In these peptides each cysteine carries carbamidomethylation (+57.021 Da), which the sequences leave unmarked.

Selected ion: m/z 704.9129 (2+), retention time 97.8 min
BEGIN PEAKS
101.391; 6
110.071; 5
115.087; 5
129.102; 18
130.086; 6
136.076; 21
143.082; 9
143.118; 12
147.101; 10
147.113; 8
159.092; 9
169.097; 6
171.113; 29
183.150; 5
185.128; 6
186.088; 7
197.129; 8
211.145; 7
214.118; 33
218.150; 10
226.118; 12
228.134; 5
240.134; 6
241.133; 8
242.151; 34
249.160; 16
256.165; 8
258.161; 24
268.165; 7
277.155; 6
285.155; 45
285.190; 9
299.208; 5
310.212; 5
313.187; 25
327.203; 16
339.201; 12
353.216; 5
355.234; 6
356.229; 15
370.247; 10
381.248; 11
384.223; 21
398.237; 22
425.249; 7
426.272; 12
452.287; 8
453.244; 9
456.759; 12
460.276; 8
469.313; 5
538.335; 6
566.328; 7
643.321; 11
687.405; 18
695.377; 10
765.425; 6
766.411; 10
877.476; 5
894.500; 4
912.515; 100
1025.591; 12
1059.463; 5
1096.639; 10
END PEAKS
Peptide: VAAAALPQGGLLEAK, very high, 99%
Modifications: none; Elemental formula: C63H109N17O19; Bond coverage: 9 of 14; Source protein: Tyrosine specific protein phosphatases domain-containing protein (CHLRE_07g325724v5, A0A2K3DJD8); Position in protein: 296-310; Species: Chlamydomonas reinhardtii; Observed mass: 1407.811 Da; Order taken from the database: V1-A2, P7-Q8, G9-L11, L12-E13
Peak identities:
129.102,y1-H2O
130.086,y1-NH3
143.118,a2
147.113,y1
171.113,b2
214.118,int(AAA)
218.150,y2
228.134,int(GGL)
242.151,b3
256.165,int(AAL)
285.155,int(AAAA)
285.190,a4
313.187,b4
327.203,int(AAAL)
339.201,int(LPQ)
353.216,int(AALP)
356.229,a5
384.223,b5
453.244,int(PQGGL)
456.759,y9 2+
460.276,y4
566.328,int(PQGGLL)
687.405,y7
894.500,y9-H2O
912.515,y9
1025.591,y10
1096.639,y11

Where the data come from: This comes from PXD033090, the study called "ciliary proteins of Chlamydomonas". Biological source: Chlamydomonas reinhardtii. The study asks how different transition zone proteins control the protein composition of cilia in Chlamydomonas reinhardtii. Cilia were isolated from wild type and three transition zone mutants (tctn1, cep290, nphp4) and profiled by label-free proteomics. Cilia isolated by pH shock deciliation and sucrose gradient; RIPA lysis, acetone precipitation, reduction/alkylation, trypsin digestion in SDC; nano-LC C18 (EASY-nLC1200) on Q Exactive HF-X, DDA top 20 HCD; label-free quantification. Sample conditions: strain: 21gr (CC-1690, mt+); genotype: wild type; material: cilia. enzyme=trypsin. Fragmentation: HCD.